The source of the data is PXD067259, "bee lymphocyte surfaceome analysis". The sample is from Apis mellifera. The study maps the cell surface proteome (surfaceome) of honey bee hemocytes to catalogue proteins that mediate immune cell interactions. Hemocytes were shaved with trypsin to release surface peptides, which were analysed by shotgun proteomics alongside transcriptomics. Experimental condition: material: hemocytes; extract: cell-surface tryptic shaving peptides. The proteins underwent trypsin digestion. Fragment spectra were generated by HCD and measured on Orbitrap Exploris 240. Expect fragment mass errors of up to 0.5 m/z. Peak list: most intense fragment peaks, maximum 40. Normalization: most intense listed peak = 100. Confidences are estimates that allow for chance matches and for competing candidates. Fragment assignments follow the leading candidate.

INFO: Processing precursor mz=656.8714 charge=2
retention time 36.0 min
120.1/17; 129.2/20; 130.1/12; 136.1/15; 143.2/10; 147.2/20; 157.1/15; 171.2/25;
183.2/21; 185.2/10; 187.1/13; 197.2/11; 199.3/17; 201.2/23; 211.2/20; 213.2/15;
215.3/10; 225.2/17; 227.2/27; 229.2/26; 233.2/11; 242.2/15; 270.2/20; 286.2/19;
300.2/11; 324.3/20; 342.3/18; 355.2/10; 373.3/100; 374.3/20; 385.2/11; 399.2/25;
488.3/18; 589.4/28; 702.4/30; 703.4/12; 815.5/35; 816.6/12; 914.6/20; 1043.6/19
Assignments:
129.2 y1-H2O
143.2 a2
147.2 y1
171.2 b2
242.2 a3
270.2 b3
355.2 y3-H2O
373.3 y3
374.3 y3+i
399.2 b4
488.3 y4
589.4 y5
702.4 y6
703.4 y6+i
815.5 y7
816.6 y7+i
914.6 y8
1043.6 y9
Ranking:
1) LGVEVLITDPEK 99%
Molecular formula: C59H101N13O20; Mass error: -0.3 ppm; Share of listed intensity explained: 55%; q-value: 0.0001; Protein match: T-complex protein 1 subunit alpha (409134, A0A7M7R3B6); Position in protein: 251-262; Species: Apis mellifera; Neutral mass: 1311.728 Da; Order not shown by the fragments: L1-G2, P10-E11